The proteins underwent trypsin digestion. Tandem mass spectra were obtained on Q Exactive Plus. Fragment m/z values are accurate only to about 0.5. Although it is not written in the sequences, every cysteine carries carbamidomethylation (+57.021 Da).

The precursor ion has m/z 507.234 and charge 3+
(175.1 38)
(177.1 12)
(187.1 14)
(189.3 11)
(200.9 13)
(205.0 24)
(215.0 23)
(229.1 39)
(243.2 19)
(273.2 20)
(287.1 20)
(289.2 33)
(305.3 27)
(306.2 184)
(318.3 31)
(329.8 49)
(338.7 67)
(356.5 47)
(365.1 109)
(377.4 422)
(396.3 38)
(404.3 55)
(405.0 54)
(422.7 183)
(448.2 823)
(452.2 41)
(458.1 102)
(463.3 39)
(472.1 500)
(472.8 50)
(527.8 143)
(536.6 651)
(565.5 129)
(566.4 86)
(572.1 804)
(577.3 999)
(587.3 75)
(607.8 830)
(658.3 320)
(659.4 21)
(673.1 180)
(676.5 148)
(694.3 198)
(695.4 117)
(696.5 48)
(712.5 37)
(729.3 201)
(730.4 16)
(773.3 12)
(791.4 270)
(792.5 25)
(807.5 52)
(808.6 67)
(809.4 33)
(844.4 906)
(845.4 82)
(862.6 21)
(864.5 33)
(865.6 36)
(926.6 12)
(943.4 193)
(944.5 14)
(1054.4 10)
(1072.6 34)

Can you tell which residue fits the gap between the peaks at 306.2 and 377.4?
Observed 71.2, residue mass 71.0, matched to alanine (A).

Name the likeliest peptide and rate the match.
M[+15.9949]PDLNAADVEAAMR
Confidence: very high

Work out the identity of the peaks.
175.1 y1+, 306.2 y2+, 377.4 y3+, 448.2 y4+, 577.3 y5+, 676.5 y6+, 338.7 y6++, 791.4 y7+, 396.3 y7++, 862.6 y8+, 587.3 b5+, 658.3 b6+, 729.3 b7+, 365.1 b7++, 844.4 b8+, 943.4 b9+, 472.1 b9++, 1072.6 b10+, 536.6 b10++, 572.1 b11++, 607.8 b12++, 673.1 b13++, 463.3 b9-H2O++, 527.8 b10-H2O++, 422.7 b8++ or y8-H2O++, 730.4 b7+ 13C, 792.5 y7+ 13C, 845.4 b8+ 13C, 944.5 b9+ 13C

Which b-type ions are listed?
b5, b6, b7, b8, b9, b10, b11, b12 and b13.